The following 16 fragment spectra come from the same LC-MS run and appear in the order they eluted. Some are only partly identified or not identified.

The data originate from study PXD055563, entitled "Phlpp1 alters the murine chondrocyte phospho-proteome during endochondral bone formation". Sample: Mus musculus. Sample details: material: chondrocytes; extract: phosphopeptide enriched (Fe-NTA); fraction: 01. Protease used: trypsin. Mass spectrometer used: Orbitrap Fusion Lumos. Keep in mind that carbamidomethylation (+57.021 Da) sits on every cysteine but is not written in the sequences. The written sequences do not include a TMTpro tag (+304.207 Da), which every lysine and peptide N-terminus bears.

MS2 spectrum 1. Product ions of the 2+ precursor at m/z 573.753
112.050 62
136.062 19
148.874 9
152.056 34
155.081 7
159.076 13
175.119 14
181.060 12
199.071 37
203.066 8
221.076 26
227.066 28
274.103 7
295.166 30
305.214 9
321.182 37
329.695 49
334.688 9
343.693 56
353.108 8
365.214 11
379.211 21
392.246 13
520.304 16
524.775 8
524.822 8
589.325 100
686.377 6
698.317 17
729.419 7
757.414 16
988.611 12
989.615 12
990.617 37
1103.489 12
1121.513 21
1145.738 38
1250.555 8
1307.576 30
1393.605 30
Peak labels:
ion	m/z
y(2) +SD	221.08
b(1) +S	392.25
b(2) +Q	520.30
y(2)-H2O	203.07
y(3)-H2O	274.10
b(3)-H3PO4	589.33
b(4)-H3PO4	686.38
b(5)-H3PO4	757.41
prec-H3PO4(2+)	524.78
whole tag	305.21
Top candidate: SQS[Phospho]PAASD
Certainty: 99%

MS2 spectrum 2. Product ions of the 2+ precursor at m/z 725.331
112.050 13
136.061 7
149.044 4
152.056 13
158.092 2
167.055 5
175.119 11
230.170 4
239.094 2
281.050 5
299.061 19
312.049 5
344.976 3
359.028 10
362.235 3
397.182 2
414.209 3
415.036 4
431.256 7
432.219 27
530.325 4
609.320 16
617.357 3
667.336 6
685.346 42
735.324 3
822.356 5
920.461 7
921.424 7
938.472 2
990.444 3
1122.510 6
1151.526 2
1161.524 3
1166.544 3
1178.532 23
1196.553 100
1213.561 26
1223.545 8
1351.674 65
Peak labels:
ion	m/z
y(1) +R	175.12
y(3) +QE	432.22
y(6) +STD	735.32
y(7) +S	822.36
y(8) +V	921.42
b(1) +G	362.24
y(1)-NH3	158.09
y(3)-H2O	414.21
y(9)-H3PO4	990.44
b(2)-H3PO4	431.26
b(3)-H3PO4	530.33
b(4)-H3PO4	617.36
b(7)-H3PO4	920.46
Top candidate: GS[Phospho]VSSTDQER
Certainty: 99%

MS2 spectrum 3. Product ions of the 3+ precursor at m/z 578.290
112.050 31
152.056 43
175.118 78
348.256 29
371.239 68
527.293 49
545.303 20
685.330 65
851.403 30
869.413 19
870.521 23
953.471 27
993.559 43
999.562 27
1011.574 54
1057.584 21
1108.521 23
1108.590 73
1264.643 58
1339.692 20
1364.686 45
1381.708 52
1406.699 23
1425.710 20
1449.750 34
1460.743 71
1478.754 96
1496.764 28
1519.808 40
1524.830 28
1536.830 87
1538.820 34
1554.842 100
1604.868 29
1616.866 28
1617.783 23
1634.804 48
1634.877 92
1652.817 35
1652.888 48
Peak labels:
ion	m/z
y(1) +R	175.12
y(3) +PV	371.24
b(7)	993.56
b(8) +N[Deamidated]	1108.59
y(5)-H3PO4	527.29
b(10)-H3PO4	1264.64
b(12)-H3PO4	1460.74
a(1)	348.26
Top candidate: ASSSSLRN[Deamidated]S[Phospho]SPVR
Certainty: 25%

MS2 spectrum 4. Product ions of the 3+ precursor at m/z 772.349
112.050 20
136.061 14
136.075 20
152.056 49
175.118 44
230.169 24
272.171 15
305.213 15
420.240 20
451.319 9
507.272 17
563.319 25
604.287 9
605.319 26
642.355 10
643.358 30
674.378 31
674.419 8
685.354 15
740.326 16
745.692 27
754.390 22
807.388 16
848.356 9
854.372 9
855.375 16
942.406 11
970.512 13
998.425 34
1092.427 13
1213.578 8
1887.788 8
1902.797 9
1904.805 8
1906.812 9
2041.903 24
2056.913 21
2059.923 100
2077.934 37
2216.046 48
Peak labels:
ion	m/z
y(1) +R	175.12
y(6)(2+)	563.32
y(8)(2+) +ED	685.35
y(10)(2+) +ED	807.39
b(1) +D	420.24
b(3)-H3PO4	604.29
b(5)-H3PO4	848.36
b(7)-H3PO4	1092.43
whole tag	305.21
Top candidate: DS[Phospho]DEDEDFKQQDR
Certainty: 90%

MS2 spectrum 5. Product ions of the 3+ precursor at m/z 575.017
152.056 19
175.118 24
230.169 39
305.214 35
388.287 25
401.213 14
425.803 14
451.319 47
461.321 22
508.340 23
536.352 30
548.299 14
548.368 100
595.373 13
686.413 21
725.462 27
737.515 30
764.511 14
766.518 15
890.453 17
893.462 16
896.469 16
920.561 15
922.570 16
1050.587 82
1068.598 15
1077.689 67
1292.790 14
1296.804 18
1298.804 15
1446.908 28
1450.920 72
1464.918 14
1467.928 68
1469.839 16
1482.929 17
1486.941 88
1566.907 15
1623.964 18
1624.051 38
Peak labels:
ion	m/z
y(1) +K	451.32
y(2) +P	548.37
b(1) +K	737.52
b(2)(2+) +L	425.80
b(3)(2+) +A	461.32
b(5)-H3PO4	1077.69
whole tag	305.21
Top candidate: KLASS[Phospho]PK
Certainty: 70%
Not ruled out: KLAS[Phospho]SPK (25%)
Same sequence; the site is what is uncertain.

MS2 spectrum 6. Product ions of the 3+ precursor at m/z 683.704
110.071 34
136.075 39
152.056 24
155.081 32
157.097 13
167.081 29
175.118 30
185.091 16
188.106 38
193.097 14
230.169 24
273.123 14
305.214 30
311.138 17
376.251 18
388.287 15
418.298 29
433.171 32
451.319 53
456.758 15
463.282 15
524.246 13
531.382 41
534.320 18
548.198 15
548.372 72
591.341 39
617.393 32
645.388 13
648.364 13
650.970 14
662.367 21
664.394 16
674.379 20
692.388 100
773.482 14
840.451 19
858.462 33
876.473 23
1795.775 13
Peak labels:
ion	m/z
y(1) +K	451.32
y(2) +P	548.37
b(1) +A	376.25
b(2) +S	463.28
b(3) +A	534.32
b(4) +G	591.34
b(5) +T	692.39
b(7) +PS	876.47
y(3)-H3PO4	617.39
y(5)-H3PO4	773.48
b(5)-H2O	674.38
b(7)-H2O	858.46
a(5)	664.39
int. GV	157.10
int. PS-H2O	167.08
int. PS	185.09
whole tag	305.21
Top candidate: ASAGTPSLSTGVS[Phospho]PK isolated at M+1
Certainty: 98%

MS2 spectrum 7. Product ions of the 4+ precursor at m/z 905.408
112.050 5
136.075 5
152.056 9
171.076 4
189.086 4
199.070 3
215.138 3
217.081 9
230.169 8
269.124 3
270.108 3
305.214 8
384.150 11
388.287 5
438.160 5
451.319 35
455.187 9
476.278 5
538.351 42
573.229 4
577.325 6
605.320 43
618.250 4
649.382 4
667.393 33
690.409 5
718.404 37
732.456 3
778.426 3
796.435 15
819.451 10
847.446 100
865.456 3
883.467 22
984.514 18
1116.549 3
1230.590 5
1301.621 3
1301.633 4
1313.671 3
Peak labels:
ion	m/z
y(1) +K	451.32
y(2) +S	538.35
y(3) +E	667.39
y(4) +E	796.44
y(5) +S	883.47
y(6) +T	984.51
y(9) +SEL	1313.67
b(2) +GN	476.28
b(3) +E	605.32
b(4) +I	718.40
b(5) +E	847.45
b(8) +PGN[Deamidated]	1116.55
b(9) +N	1230.59
b(10) +A	1301.63
y(3)-H2O	649.38
y(4)-H2O	778.43
y(5)-H2O	865.46
a(3)	577.33
a(4)	690.41
a(5)	819.45
int. TS-H2O	171.08
int. TS	189.09
int. DT-H2O	199.07
int. LT	215.14
int. DT	217.08
int. PGN[Deamidated]	270.11
int. PGN[Deamidated]N	384.15
int. PGN[Deamidated]NA	455.19
imm Y	136.08
whole tag	305.21
Top candidate: GNEIEPGN[Deamidated]NAY[Phospho]GSQSDTDASELTSEESK
Certainty: 85%
Not ruled out: GNEIEPGNN[Deamidated]AY[Phospho]GSQSDTDASELTSEESK (5%)

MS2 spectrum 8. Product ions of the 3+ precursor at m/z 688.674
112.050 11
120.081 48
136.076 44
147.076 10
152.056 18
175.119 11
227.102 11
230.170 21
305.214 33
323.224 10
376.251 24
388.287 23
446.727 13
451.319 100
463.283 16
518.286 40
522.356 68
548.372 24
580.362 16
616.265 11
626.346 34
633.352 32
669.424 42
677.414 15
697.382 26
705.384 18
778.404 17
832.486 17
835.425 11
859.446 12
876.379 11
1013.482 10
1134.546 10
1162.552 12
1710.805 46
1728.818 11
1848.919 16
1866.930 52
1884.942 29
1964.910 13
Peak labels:
ion	m/z
y(1) +K	451.32
y(2) +A	522.36
y(3) +F	669.42
y(4) +Y	832.49
b(3) +SS[Phospho]G	616.27
b(5) +PY	876.38
b(3)-H3PO4	518.29
b(5)-H3PO4	778.40
b(6)-H3PO4	835.43
b(10)-H3PO4	1134.55
imm F	120.08
imm Y	136.08
whole tag	305.21
Top candidate: SS[Phospho]GPYGGGGQYFAK
Certainty: 60%
Not ruled out: S[Phospho]SGPYGGGGQYFAK (35%)
Same sequence; the site is what is uncertain.

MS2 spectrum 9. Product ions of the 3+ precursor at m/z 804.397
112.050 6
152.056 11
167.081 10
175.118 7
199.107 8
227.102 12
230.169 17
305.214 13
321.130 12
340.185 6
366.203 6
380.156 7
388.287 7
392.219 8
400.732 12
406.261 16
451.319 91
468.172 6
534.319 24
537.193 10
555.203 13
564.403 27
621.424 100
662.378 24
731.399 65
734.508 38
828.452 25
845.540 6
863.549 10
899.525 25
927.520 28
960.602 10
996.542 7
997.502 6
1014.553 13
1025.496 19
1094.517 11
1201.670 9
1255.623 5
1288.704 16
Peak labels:
ion	m/z
y(1) +K	451.32
y(2) +I	564.40
y(3) +G	621.42
y(4) +L	734.51
y(5) +E	863.55
y(6) +P	960.60
b(1) +T	406.26
b(2) +Q	534.32
b(3) +Q	662.38
b(6) +S[Phospho]PV	1025.50
y(5)-H2O	845.54
b(4)-H3PO4	731.40
b(5)-H3PO4	828.45
b(6)-H3PO4	927.52
b(7)-H3PO4	1014.55
b(7)-H2O	1094.52
a(6)	997.50
int. PE-CO	199.11
int. PE	227.10
int. PEL	340.19
whole tag	305.21
Top candidate: TQQS[Phospho]PVSNGS[Phospho]PELGIK isolated at M+1
Certainty: 80%
Not ruled out: TQQS[Phospho]PVS[Phospho]NGSPELGIK isolated at M+1 (5%)
Same sequence; the site is what is uncertain.

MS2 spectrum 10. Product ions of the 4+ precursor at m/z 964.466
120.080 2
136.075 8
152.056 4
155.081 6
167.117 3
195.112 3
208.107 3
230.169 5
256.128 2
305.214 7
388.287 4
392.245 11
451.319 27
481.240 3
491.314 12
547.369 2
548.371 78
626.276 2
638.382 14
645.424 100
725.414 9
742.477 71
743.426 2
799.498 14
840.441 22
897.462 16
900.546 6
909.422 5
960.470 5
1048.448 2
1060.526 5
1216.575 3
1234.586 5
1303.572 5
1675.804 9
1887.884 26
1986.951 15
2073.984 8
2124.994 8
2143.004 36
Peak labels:
ion	m/z
y(1) +K	451.32
y(2) +P	548.37
y(3) +P	645.42
y(4) +P	742.48
y(5) +G	799.50
y(6) +T	900.55
b(1) +S	392.25
b(2) +V	491.31
b(3) +F	638.38
b(4) +S	725.41
b(5) +N[Deamidated]	840.44
b(6) +G	897.46
b(7) +Y	1060.53
b(9) +SS	1234.59
b(13)	1675.80
b(15) +PD	1887.88
b(16) +V	1986.95
b(9)-H2O	1216.58
b(18)-H3PO4	2143.00
int. PG	155.08
int. PP-CO	167.12
int. PP	195.11
int. TGP	256.13
imm F	120.08
imm Y	136.08
whole tag	305.21
Top candidate: SVFSN[Deamidated]GYSSPGMRPDVS[Phospho]SPPSSSSTATGPPPK
Certainty: 90%

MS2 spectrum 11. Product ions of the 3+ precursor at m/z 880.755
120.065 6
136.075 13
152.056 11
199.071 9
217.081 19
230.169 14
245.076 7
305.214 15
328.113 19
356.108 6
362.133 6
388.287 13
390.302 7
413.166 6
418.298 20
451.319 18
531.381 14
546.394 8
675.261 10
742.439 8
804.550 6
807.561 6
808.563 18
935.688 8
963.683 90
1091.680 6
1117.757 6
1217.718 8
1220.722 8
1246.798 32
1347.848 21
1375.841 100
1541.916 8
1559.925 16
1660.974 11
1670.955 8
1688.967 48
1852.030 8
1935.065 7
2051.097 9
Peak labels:
ion	m/z
y(1) +T	120.07
b(1) +L	418.30
b(2) +L	531.38
b(3) +K	963.68
b(5) +PG	1117.76
b(6) +E	1246.80
b(7) +E	1375.84
b(9) +PS	1559.93
b(10) +E	1688.97
b(11) +Y	1852.03
y(2)-H2O	217.08
b(9)-H2O	1541.92
b(10)-H2O	1670.96
b(12)-H3PO4	1935.07
a(1)	390.30
a(3)	935.69
a(7)	1347.85
a(10)	1660.97
int. DE	245.08
int. PGEE	413.17
int. LK	546.39
imm Y	136.08
whole tag	305.21
Top candidate: LLKPGEEPSEYT[Phospho]DEEDT
Certainty: 95%

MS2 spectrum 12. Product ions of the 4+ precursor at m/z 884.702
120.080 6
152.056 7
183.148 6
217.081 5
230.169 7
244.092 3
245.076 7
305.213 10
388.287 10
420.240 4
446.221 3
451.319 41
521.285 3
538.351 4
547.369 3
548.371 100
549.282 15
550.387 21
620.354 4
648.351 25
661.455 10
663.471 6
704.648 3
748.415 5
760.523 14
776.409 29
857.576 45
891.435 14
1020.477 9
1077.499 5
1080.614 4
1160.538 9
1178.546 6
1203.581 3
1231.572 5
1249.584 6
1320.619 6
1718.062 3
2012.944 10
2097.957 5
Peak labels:
ion	m/z
y(1) +K	451.32
y(2) +P	548.37
y(3) +L	661.46
y(10)	1718.06
b(1) +D	420.24
b(2) +E	549.28
b(3) +V	648.35
b(4) +Q	776.41
b(5) +N[Deamidated]	891.44
b(6) +E	1020.48
b(7) +G	1077.50
b(8)-H3PO4	1160.54
b(9)-H3PO4	1231.57
a(2)	521.29
a(3)	620.35
a(4)	748.42
int. ES	217.08
int. QN[Deamidated]	244.09
int. N[Deamidated]E	245.08
whole tag	305.21
Top candidate: DEVQN[Deamidated]EGT[Phospho]AAESDSPLKEDGLLPK
Certainty: 90%

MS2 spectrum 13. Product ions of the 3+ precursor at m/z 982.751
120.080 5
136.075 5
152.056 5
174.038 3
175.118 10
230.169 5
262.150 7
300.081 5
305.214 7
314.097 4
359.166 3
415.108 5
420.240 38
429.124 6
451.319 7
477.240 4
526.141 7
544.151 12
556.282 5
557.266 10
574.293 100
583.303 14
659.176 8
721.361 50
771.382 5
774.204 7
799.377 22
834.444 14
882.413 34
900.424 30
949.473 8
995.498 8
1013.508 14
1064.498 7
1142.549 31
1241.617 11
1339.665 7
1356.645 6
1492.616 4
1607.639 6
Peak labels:
ion	m/z
y(1) +R	175.12
y(2) +S	262.15
y(4) +TN	477.24
y(5) +P	574.29
y(6) +F	721.36
y(7) +I	834.44
y(8) +D	949.47
y(9) +D	1064.50
b(1) +N[Deamidated]	420.24
y(3)-NH3	359.17
y(5)-H2O	556.28
y(5)-NH3	557.27
y(13)-H2O	1492.62
y(14)-H2O	1607.64
imm F	120.08
imm Y	136.08
whole tag	305.21
Top candidate: N[Deamidated]Y[Phospho]SETIEVDDSDEDDIFPTNSR
Certainty: 60%
Not ruled out: NYSETIEVDDS[Phospho]DEDDIFPTNSR isolated at M+1 (30%)

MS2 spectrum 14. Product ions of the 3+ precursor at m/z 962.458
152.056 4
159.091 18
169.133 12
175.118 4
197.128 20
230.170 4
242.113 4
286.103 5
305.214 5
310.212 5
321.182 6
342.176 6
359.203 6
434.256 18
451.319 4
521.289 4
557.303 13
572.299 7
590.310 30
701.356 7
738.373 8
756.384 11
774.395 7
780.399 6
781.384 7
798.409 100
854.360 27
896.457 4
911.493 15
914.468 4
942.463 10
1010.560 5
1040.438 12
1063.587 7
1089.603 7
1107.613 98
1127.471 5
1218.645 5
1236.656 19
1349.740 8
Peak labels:
ion	m/z
y(1) +R	175.12
y(3) +PS	359.20
y(5) +PT	557.30
y(7) +GS	701.36
y(8) +P	798.41
y(9) +L	911.49
y(10) +V	1010.56
y(11) +P	1107.61
y(12) +E	1236.66
y(13) +L	1349.74
b(1) +E	434.26
b(2) +S	521.29
y(3)-NH3	342.18
y(8)-H2O	780.40
y(8)-NH3	781.38
y(11)-H2O	1089.60
y(12)-H2O	1218.65
b(3)-H3PO4	590.31
b(5)-H3PO4	774.40
b(5)-H2O	854.36
b(6)-H2O	1040.44
b(7)-H2O	1127.47
int. PV-CO	169.13
int. PV	197.13
int. PGS	242.11
int. PVL	310.21
imm W	159.09
whole tag	305.21
Top candidate: ESS[Phospho]PSWSTDSSLEPVLPGSPTPSR isolated at M+1
Certainty: 98%

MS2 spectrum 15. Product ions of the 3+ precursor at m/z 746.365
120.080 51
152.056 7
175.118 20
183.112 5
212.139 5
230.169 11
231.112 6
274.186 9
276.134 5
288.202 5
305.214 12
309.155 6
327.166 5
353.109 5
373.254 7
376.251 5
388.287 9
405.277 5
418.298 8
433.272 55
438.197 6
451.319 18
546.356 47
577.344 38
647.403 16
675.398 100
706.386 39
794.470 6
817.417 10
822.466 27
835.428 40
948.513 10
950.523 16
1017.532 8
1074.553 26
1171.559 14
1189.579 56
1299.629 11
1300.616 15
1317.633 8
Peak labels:
ion	m/z
y(1) +R	175.12
y(2) +V	274.19
y(3) +V	373.25
y(5) +GF	577.34
y(6) +E	706.39
y(7) +E	835.43
y(8) +L	948.51
b(1) +Q	433.27
b(2) +L	546.36
b(3) +E	675.40
b(4) +F	822.47
b(5) +Q	950.52
y(7)-H2O	817.42
y(9)-H3PO4	1017.53
y(10)-H3PO4	1074.55
y(11)-H3PO4	1189.58
y(12)-H3PO4	1317.63
a(1)	405.28
a(3)	647.40
a(4)	794.47
int. FQ	276.13
imm F	120.08
whole tag	305.21
Top candidate: QLEFQN[Deamidated]GS[Phospho]LEEGFVVR
Certainty: 90%

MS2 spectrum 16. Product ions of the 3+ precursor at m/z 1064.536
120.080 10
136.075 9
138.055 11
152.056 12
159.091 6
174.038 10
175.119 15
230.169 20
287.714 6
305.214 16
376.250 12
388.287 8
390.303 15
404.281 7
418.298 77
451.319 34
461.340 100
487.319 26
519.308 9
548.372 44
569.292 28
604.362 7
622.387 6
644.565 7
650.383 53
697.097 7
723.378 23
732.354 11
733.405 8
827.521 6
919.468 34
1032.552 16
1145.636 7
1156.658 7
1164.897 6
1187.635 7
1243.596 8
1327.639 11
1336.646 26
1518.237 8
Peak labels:
ion	m/z
y(1) +K	451.32
y(2) +P	548.37
b(1) +A	376.25
b(3) +VE	604.36
b(4) +E	733.41
b(6) +GE	919.47
b(7) +L	1032.55
b(8) +L	1145.64
imm W	159.09
whole tag	305.21
Top candidate: AVEEGELLQDAVGEAWSLGS[Phospho]SEPK isolated at M+2
Certainty: 40%
Not ruled out: AVEEGELLQDAVGEAWSLGSS[Phospho]EPK isolated at M+2 (35%); AVEEGELLQDAVGEAWS[Phospho]LGSSEPK isolated at M+2 (15%)
Same sequence; the site is what is uncertain.